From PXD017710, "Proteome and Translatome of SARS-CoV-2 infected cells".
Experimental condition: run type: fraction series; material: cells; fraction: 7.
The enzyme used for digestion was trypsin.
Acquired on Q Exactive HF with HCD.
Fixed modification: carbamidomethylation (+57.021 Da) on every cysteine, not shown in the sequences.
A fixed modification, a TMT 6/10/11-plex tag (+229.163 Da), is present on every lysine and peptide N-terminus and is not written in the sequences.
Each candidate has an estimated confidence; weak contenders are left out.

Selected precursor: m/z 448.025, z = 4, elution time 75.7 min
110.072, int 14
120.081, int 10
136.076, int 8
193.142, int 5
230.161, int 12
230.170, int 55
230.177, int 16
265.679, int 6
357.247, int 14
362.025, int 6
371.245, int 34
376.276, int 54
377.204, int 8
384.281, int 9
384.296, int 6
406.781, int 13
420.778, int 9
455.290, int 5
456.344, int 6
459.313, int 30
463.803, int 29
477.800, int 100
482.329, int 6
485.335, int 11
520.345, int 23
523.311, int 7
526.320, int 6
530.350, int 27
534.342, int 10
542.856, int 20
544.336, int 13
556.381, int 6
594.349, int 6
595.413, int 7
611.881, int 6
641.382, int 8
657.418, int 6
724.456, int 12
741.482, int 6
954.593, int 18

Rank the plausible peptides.
LRLEVNLQAM(ox)K
Conf.: 99%

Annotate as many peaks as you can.
tag ion (230.170), b4^2 (371.245), y1 (376.276), b5^2 (420.778), y2-64 (459.313), b6^2 (477.800), b2-17 (482.329), y2 (523.311), y3-64 (530.350), b7^2 (534.342), y3 (594.349), b3-17 (595.413), b4-17 (724.456), b4 (741.482), b6 (954.593)